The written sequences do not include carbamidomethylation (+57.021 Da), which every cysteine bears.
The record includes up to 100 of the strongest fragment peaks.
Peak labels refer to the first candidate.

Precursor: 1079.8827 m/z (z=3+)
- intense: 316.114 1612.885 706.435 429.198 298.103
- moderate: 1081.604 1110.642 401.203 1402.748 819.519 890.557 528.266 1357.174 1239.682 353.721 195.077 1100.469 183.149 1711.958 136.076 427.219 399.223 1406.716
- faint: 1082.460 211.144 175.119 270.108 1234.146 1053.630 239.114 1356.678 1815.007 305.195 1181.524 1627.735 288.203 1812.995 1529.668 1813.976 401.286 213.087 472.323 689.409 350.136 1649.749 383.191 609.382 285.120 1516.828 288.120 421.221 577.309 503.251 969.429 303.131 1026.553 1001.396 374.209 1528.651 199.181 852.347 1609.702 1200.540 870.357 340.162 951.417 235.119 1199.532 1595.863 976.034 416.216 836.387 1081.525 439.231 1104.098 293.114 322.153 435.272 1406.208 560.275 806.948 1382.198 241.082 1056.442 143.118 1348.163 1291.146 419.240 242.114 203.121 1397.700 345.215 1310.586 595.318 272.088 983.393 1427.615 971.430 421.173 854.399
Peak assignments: y1 = 175.119 | y2 = 288.203 | y3 = 401.286 | y4 = 472.323 | y5 = 609.382 | y5++ = 305.195 | y6 = 706.435 | y6++ = 353.721 | y7 = 819.519 | y8 = 890.557 | y10 = 1110.642 | y11 = 1239.682 | y12 = 1402.748 | y14 = 1612.885 | y14++ = 806.948 | y15 = 1711.958 | y19++ = 1081.604 | y6-NH3 = 689.409 | y14-NH3 = 1595.863 | internal-YEG = 350.136 | internal-PIY = 374.209 | internal-ALPH = 419.240 | internal-EGYA = 421.173 | internal-HAIL = 435.272 | internal-PIYE = 503.251 | internal-PIYEG = 560.275 | immonium Y = 136.076
Call: [Acetyl]-TTGIVMDSGDGVTHIVPIYEGYALPHAILR (0.75); alternatively [Acetyl]-TTGVIMDSGDGVTHIVPIYEGYALPHAILR (0.15)

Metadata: The biological source of the sample is Homo sapiens. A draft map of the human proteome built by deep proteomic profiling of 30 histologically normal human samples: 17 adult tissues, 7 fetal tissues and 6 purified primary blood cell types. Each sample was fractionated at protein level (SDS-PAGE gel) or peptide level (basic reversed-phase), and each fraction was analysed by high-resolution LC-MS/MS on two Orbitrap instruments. Sample conditions: clinical group: histologically normal; time: fetal; material: testis; extract: basic reversed-phase peptide fractionation; method: basic reversed-phase fractionation, LTQ Orbitrap Elite; fraction: 22. Digested with trypsin. The fragments were produced by HCD.